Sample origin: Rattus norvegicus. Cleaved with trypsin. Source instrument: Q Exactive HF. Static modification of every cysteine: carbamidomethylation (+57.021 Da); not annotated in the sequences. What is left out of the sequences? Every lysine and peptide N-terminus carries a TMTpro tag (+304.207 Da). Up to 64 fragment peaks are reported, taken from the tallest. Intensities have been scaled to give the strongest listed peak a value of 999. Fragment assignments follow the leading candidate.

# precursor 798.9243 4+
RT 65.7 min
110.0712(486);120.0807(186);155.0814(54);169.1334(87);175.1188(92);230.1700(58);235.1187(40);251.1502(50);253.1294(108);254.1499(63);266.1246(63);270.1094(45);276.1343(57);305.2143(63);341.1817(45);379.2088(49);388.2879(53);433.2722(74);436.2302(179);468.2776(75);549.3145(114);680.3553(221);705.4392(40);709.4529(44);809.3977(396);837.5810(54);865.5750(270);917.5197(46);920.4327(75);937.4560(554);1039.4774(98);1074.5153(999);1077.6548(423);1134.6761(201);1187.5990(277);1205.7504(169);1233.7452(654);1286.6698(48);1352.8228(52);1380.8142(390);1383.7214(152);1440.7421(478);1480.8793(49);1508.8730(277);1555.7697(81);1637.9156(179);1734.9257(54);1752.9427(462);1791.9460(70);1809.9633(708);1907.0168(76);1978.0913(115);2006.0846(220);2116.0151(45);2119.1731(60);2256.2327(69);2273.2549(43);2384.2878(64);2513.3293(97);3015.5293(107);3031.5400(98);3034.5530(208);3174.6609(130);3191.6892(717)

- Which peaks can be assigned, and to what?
  y1 175.1188
y3 379.2088
y4 436.2302
y5 549.3145
y6 680.3553
y7 809.3977
y8 937.4560
y9 1074.5153
y10 1187.5990
y11 1286.6698
y12 1383.7214
y13 1440.7421
y14 1555.7697
y19 2116.0151
b1 433.2722
b2 865.5750
b4 1077.6548
b5 1134.6761
b6 1233.7452
b7 1380.8142
b8 1508.8730
b9 1637.9156
b10 1752.9427
b11 1809.9633
b12 1907.0168
b13 2006.0846
b14 2119.1731
b15 2256.2327
b16 2384.2878
b17 2513.3293
y8-NH3 920.4327
b10-H2O 1734.9257
b11-H2O 1791.9460
a2 837.5810
a6 1205.7504
a7 1352.8228
a8 1480.8793
a13 1978.0913
internal GP 155.0814
internal IH 251.1502
internal GPV 254.1499
internal HQ 266.1246
internal PDG 270.1094
internal FQ 276.1343
imm H 110.0712
imm F 120.0807
intact tag 305.2143

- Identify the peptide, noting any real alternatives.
  QKPDGVFQEDGPVIHQEMIGGFR 0.99